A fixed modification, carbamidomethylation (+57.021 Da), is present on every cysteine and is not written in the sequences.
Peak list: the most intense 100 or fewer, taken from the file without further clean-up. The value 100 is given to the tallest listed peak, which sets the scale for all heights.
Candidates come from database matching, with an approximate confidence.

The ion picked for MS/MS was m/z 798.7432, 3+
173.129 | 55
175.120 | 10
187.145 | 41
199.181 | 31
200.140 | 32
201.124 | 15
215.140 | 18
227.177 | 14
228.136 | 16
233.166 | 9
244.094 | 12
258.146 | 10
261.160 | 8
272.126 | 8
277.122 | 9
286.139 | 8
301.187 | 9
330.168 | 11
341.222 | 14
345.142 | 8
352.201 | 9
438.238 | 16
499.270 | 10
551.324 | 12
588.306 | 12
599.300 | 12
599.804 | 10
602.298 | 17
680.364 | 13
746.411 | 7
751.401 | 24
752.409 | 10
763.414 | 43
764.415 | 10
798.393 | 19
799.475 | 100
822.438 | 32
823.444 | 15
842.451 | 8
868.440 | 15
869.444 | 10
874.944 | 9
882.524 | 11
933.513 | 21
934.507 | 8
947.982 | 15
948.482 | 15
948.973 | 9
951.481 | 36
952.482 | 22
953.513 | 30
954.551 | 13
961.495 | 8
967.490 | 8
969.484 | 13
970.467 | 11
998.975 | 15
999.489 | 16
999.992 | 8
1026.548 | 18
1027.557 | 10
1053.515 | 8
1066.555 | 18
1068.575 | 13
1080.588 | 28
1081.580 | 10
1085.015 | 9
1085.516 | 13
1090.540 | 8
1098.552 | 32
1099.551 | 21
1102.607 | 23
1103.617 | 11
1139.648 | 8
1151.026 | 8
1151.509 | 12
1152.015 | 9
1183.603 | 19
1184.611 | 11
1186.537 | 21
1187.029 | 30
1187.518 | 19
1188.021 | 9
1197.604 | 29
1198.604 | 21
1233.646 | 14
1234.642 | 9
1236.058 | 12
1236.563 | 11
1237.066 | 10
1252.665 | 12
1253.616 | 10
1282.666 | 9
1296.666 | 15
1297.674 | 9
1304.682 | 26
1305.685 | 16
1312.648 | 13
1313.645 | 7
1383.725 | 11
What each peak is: {"187.145": "a2", "215.140": "b2", "258.146": "y2-NH3", "272.126": "int(EAA)", "330.168": "int(TLD)", "352.201": "b3", "438.238": "y3", "499.270": "b4", "551.324": "y4", "599.300": "b11++", "599.804": "b11++ isotope", "680.364": "y5", "751.401": "y6", "752.409": "y6 isotope", "822.438": "y7", "823.444": "y7 isotope", "868.440": "b8", "869.444": "b8 isotope", "951.481": "y8", "952.482": "y8 isotope", "969.484": "b9", "970.467": "b18-NH3++", "1090.540": "y19++", "1098.552": "y9", "1099.551": "y9 isotope", "1197.604": "b11", "1198.604": "b11 isotope", "1296.666": "b12", "1297.674": "b12 isotope", "1312.648": "y11", "1313.645": "y11 isotope"}
Best candidate: TIHFPSGQTLDVFEAAELYQK
Match probability: 99%
Modified residues: none | Molecular formula: C110H164N26O34 | Monoisotopic mass: 2393.1903 Da | Matched intensity: 32% | Source protein: Iron-responsive element-binding protein 2 (IREB2, P48200) | Protein positions: 816-836 | Organism: Homo sapiens | Measured neutral mass: 2393.208 Da | Order not fixed by the main ion series: T1-I2, P5-Q8, Y19-K21

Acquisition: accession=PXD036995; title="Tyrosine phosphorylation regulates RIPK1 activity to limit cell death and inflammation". The biological material was derived from Homo sapiens. Experimental condition: strain: HEK293T; material: cells; genotype: overexpression of Flag-tagged human RIPK1; treatment: anti-Flag pull-down of Flag-RIPK1; extract: anti-Flag immunoprecipitate, in-gel tryptic digest. Protein digestion was performed with trypsin. Note that the data were acquired on Orbitrap Fusion with HCD fragmentation.